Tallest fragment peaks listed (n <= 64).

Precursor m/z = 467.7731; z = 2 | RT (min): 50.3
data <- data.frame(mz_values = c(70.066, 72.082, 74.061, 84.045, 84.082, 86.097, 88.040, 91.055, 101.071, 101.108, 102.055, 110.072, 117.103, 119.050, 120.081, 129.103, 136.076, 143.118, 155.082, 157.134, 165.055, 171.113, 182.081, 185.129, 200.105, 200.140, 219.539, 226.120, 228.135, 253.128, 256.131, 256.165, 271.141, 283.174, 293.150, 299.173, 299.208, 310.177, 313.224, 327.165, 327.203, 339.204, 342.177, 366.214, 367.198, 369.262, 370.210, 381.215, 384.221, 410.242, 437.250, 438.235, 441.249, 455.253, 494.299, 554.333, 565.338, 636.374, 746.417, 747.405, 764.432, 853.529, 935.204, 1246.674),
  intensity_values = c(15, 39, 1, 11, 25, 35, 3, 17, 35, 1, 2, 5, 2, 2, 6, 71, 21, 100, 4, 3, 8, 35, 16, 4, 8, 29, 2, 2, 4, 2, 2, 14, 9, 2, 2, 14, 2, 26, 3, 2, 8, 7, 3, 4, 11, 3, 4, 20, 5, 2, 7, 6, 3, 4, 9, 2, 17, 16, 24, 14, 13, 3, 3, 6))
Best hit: AVQAALAKY
Confidence: near certain, 99%
Modified residues: none
Mass error: +3.5 ppm
Explained intensity: 70%
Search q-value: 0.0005
Source protein: Disco-interacting protein 2 homolog A (DIP2A, Q14689)
Marked peaks: 72.08 [V immonium] | 84.05 [Q-17 immonium] | 84.08 [K-17 immonium] | 86.10 [L/I immonium] | 101.07 [Q immonium] | 101.11 [K immonium] | 136.08 [Y immonium] | 143.12 [a2] | 157.13 [internal-AL-28] | 171.11 [b2] | 182.08 [y1] | 185.13 [internal-AL] | 200.11 [internal-QA] | 200.14 [internal-AK] | 228.14 [internal-VQ] | 256.17 [internal-AAL] | 271.14 [internal-QAA] | 283.17 [y5^2+] | 293.15 [y2-17] | 299.17 [b3] | 310.18 [y2] | 313.22 [internal-LAK] | 327.20 [internal-AALA] | 370.21 [b4] | 381.22 [y3] | 441.25 [b5] | 494.30 [y4] | 554.33 [b6] | 565.34 [y5] | 636.37 [y6] | 747.41 [y7-17] | 764.43 [y7]

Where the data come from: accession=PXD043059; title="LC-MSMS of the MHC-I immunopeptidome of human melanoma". Biological source: Homo sapiens. Sample conditions: extract: MHC class I immunoprecipitated peptides. Measurement was carried out with no protease digestion. The data come from orbitrap.